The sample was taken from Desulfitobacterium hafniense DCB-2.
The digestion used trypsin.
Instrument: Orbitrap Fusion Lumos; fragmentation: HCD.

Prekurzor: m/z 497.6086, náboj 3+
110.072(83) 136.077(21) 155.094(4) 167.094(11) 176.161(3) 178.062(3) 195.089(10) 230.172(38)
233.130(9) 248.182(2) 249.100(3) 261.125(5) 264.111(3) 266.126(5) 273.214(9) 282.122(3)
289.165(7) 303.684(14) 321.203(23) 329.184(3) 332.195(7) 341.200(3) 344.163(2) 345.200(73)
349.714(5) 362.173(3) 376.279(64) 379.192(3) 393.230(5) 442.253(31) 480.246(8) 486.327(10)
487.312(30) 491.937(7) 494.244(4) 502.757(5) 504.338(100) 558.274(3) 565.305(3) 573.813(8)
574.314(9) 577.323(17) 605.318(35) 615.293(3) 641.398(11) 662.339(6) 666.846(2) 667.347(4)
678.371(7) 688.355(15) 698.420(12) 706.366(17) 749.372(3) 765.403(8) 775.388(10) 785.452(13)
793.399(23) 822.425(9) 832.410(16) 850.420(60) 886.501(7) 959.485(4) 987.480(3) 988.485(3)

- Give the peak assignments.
  - y1+ +K[TMT6plex], 376.279
- y2+ +Q, 504.338
- y3+ +H, 641.398
- y3++, 321.203
- y4+ +G, 698.420
- y4++, 349.714
- y5+ +S, 785.452
- y5++, 393.230
- y6+ +T, 886.501
- y8++ +PY, 573.813
- b1+ +[TMT6plex]-D, 345.200
- b2+ +P, 442.253
- b3+ +Y, 605.318
- b4+ +T, 706.366
- b5+ +S, 793.399
- b6+ +G, 850.420
- b7+ +H, 987.480
- b7++, 494.244
- b8++ +Q, 558.274
- y2-H2O+, 486.327
- y2-NH3+, 487.312
- y4-NH3++, 341.200
- y8-NH3++, 565.305
- b4-H2O+, 688.355
- b5-H2O+, 775.388
- b6-H2O+, 832.410
- a3+, 577.323
- a4+, 678.371
- a5+, 765.403
- a6+, 822.425
- a7+, 959.485
- p-NH3+++, 491.937
- internal GH-CO, 167.094
- internal GH, 195.089
- internal PY-CO, 233.130
- internal PY, 261.125
- internal SGH-H2O, 264.111
- internal HQ, 266.126
- internal SGH, 282.122
- internal PYT-H2O, 344.163
- internal PYT, 362.173
- immonium H, 110.072
- immonium Y, 136.077
- intact tag, 230.172
- y8++ iso1, 574.314
- b7+ iso1, 988.485

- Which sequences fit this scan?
  [TMT6plex]-DPYTSGHQK[TMT6plex] (99%)

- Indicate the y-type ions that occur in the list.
  y1, y2, y3, y4, y5, y6 and y8.